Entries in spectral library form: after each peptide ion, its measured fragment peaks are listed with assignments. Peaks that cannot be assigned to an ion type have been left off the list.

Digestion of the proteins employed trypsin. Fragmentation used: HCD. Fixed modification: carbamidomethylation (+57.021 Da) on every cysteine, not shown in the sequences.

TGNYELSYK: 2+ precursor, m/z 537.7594
147.11|70 <y1>; 159.08|67 <b2>; 250.12|14 <int NY-CO>; 255.11|9 <b3-H2O>; 273.12|37 <b3>
278.11|23 <int NY>; 292.16|8 <y2-H2O>; 310.18|48 <y2>; 379.20|7 <y3-H2O>; 397.21|100 <y3>
407.16|15 <int NYE>; 510.29|87 <y4>; 621.32|13 <y5-H2O>; 639.33|49 <y5>; 802.40|80 <y6>
916.44|70 <y7>; 956.44|35 <y8-NH3>; 973.46|53 <y8>
Conf.: 99%

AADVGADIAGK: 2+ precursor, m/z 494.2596
143.08|44 <b2>; 147.11|7 <y1>; 186.12|7 <y2-H2O>; 187.07|3 <int AD>; 187.11|42 <y2-NH3>
204.13|19 <y2>; 215.10|8 <int DV>; 244.09|8 <int GAD>; 258.11|73 <b3>; 275.17|34 <y3>
286.14|2 <int ADV>; 300.15|3 <int ADI>; 329.18|23 <a4>; 343.16|6 <int ADVG>; 357.18|13 <b4>
388.25|17 <y4>; 485.23|2 <b6>; 503.28|8 <y5>; 574.32|9 <y6>; 631.34|100 <y7>
730.41|21 <y8>; 845.43|28 <y9>; 916.47|4 <y10>
Conf.: 99%